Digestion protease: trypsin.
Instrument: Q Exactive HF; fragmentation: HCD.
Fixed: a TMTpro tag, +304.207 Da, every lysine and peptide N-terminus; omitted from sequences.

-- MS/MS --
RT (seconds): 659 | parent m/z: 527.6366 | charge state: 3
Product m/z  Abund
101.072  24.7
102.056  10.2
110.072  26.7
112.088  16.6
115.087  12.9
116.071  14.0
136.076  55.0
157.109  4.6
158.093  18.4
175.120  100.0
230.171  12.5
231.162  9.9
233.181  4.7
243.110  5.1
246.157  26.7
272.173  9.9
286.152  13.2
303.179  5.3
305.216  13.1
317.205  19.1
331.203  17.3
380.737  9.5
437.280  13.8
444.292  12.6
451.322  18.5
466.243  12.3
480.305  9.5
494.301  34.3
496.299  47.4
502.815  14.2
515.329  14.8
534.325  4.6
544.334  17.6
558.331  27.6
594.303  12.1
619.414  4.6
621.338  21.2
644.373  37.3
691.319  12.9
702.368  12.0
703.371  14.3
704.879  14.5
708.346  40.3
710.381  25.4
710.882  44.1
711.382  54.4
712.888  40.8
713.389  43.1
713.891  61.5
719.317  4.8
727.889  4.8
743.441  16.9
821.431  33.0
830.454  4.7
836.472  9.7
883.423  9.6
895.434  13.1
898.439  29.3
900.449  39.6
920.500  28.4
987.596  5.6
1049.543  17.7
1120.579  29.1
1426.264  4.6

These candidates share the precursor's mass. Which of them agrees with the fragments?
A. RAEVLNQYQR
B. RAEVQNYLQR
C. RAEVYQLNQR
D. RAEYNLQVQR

A, that is, RAEVLNQYQR.

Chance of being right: 0.99
Fragment ions: y1 (175.12), y2 (303.18), y3 (466.24), y4 (594.30), y5 (708.35), y6 (821.43), y7 (920.50), y8 (1049.54), y9 (1120.58), b1++ (231.16), b3++ (331.20), b4++ (380.74), b5++ (437.28), b6 (987.60), b6++ (494.30), b7++ (558.33), y1-H2O (157.11), y1-NH3 (158.09), y2-NH3 (286.15), y5-NH3 (691.32), b2-NH3 (515.33), b3-NH3 (644.37), b4-NH3 (743.44), internal NQ (243.11), imm Q (101.07), imm E (102.06), imm R-NH3 (112.09), imm Y (136.08), tag ion (305.22)